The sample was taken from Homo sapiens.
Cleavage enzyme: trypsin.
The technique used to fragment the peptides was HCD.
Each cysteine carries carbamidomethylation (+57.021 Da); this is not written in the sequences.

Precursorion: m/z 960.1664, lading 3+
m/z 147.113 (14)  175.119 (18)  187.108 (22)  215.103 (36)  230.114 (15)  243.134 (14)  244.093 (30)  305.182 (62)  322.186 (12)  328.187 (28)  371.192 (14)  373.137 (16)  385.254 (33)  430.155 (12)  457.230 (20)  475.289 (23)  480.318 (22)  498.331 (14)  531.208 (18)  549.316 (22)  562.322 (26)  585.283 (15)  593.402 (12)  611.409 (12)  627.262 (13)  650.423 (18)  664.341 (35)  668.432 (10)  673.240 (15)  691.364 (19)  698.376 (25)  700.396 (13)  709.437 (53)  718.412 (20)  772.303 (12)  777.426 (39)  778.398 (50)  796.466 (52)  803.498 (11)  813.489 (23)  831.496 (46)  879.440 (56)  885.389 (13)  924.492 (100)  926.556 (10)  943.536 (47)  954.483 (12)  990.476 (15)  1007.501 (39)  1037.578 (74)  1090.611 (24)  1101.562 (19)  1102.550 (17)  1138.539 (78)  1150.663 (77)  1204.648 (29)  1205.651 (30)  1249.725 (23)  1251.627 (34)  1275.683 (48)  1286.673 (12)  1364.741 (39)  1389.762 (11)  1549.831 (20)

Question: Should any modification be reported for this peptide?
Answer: No, none.

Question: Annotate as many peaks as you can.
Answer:
ion	m/z
y1	147.113
a2	187.108
b2	215.103
y3	305.182
b3	328.187
int LEQ	371.192
b4	457.230
y5	475.289
y6	562.322
b5	585.283
y7	691.364
b6	698.376
y8	778.398
y9	879.440
b8	954.483
y10-NH3	990.476
y10	1007.501
b9	1101.562
y11	1138.539
y12	1251.627

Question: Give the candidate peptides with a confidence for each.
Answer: DVLEQIQQFLATQLIMQTSESGISAK - 99%

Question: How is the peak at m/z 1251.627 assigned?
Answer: The ion y12 accounts for m/z 1251.627: the last 12 residues (IMQTSESGISAK), charge 1+.

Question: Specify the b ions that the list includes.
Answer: b2, b3, b4, b5, b6, b8 and b9.